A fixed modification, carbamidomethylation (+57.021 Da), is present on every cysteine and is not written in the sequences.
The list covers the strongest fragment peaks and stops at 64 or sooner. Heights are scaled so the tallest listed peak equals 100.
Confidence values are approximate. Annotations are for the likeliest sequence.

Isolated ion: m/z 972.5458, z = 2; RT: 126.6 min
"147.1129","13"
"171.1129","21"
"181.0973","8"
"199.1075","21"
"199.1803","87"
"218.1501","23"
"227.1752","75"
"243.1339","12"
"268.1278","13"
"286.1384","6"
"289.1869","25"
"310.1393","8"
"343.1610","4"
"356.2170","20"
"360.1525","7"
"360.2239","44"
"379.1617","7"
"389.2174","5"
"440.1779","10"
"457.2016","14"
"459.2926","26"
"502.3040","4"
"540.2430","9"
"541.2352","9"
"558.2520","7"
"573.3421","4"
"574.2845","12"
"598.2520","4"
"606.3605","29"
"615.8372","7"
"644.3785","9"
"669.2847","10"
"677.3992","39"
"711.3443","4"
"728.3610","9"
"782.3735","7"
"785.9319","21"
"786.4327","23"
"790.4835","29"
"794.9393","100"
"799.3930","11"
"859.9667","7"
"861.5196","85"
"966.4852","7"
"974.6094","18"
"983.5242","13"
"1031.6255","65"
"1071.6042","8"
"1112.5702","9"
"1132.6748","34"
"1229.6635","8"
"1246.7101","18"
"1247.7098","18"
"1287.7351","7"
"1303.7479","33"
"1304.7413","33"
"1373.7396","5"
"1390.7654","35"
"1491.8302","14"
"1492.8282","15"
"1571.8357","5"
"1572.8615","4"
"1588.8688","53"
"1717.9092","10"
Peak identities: y17++ 794.9393 | a2 199.1803 | y9 861.5196 | b2 227.1752 | y11 1031.6255 | y17 1588.8688 | y4 360.2239 | y7 677.3992 | y15 1390.7654 | y12 1132.6748 | y14 iso1 1304.7413 | y14 1303.7479 | y8 790.4835 | y6 606.3605 | y5 459.2926 | y3 289.1869 | y2 218.1501 | y17-NH3++ 786.4327 | int. GI 171.1129 | int. PT 199.1075 | y17-H2O++ 785.9319 | b3 356.2170 | y10 974.6094 | y13 iso1 1247.7098 | y13 1246.7101 | y16 iso1 1492.8282 | y16 1491.8302 | int. PTSGN 457.2016 | y1 147.1129 | int. PTS-H2O 268.1278 | int. IE 243.1339 | y18 1717.9092 | int. PT-H2O 181.0973 | int. TSGN 360.1525 | int. PTSGNT 558.2520 | int. PTS 286.1384 | y17-NH3 1571.8357 | y15-NH3 1373.7396 | int. AFVA 389.2174 | int. PTSG 343.1610
Peptide call: IIEPTSGNTGIALAFVAAAK [medium, 70%]; or ILEPTSGNTGIALAFVAAAK [very low, 25%]
I/L variants: identical fragment masses.
Measured neutral mass: 1943.077 Da

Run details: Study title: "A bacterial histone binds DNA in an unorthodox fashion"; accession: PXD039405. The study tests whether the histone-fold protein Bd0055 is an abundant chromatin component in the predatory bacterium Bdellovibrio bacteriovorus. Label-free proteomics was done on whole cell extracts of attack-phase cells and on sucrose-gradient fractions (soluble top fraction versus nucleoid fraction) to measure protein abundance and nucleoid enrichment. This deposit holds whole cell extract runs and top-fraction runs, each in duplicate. Sample conditions: organism: Bdellovibrio bacteriovorus; material: cells; extract: whole cell extract; method: Q Exactive, HCD, 120 min gradient. Proteins were cut into peptides with trypsin. The experiment used HCD for fragmentation.